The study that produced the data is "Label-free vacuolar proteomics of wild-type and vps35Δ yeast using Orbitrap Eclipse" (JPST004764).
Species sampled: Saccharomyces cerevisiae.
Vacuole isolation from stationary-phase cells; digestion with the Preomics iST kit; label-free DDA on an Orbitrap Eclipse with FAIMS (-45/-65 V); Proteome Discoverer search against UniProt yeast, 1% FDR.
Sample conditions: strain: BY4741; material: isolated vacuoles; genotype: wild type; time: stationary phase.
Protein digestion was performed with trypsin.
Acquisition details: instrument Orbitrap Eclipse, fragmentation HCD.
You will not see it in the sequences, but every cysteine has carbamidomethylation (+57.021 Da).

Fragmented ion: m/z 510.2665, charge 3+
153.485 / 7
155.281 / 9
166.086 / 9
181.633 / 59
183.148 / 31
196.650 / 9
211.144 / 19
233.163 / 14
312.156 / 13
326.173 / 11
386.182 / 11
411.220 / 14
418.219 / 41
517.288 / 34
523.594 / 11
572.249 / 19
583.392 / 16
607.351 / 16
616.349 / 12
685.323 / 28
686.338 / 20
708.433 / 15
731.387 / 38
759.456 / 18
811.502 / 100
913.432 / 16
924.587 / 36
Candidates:
  FHTDAIIDVVGWR	0.99
Elemental formula: C71H105N19O19
Calculated mass: 1527.7834 Da
Error: -3.8 ppm
Observed mass: 1527.778 Da
Order taken from the database: F1-T3, D4-A5, G11-R13
Fragment assignments: 418.219 [y3] | 731.387 [y6] | 517.288 [y4] | 685.323 [b6] | 572.249 [b5] | 913.432 [b8] | 616.349 [y5] | 386.182 [b3]